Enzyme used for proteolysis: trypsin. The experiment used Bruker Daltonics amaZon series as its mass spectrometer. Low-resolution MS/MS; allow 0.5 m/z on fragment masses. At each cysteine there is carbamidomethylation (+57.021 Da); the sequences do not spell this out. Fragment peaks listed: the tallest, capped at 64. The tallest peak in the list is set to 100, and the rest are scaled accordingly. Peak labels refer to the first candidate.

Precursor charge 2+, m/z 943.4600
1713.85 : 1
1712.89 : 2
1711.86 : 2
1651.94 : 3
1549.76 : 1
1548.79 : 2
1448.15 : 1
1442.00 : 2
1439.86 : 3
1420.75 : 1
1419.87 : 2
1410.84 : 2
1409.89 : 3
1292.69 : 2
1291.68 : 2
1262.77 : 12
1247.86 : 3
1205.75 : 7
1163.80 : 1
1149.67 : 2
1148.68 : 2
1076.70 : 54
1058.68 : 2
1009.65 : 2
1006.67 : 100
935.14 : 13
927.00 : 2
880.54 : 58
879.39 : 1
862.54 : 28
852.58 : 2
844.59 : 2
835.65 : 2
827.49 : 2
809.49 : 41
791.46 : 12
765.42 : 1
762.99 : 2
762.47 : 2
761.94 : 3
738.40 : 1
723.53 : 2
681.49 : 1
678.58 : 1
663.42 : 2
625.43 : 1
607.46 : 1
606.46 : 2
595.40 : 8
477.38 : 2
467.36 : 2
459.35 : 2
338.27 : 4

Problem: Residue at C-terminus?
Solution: Arginine (R).

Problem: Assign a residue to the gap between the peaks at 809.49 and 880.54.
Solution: Observed 71.05, residue mass 71.04, matched to alanine (A).

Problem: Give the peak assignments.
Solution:
* 338.27 = y_2
* 467.36 = y_3
* 595.40 = y_4
* 723.53 = y_5
* 1006.67 = y_8
* 1205.75 = y_11
* 1262.77 = y_12
* 1409.89 = y_13
* 761.94 = y_14(2+)
* 1651.94 = y_15
* 809.49 = b_8
* 880.54 = b_9
* 1076.70 = b_11
* 1419.87 = b_14
* 1711.86 = b_16
* 606.46 = b_5-H2O
* 663.42 = b_6-H2O
* 791.46 = b_8-H2O
* 862.54 = b_9-H2O
* 1058.68 = b_11-H2O
* 607.46 = b_5-H2O M+1
* 1410.84 = y_13 M+1
* 1420.75 = b_14 M+1
* 1712.89 = b_16 M+1

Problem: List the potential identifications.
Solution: SFELFGGAAPVSQQEYR
Confidence: confident

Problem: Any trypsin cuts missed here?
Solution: The peptide contains none.

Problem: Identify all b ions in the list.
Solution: b8, b9, b11, b14 and b16.

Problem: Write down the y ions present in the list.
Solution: y2, y3, y4, y5, y8, y11, y12, y13, y14 and y15.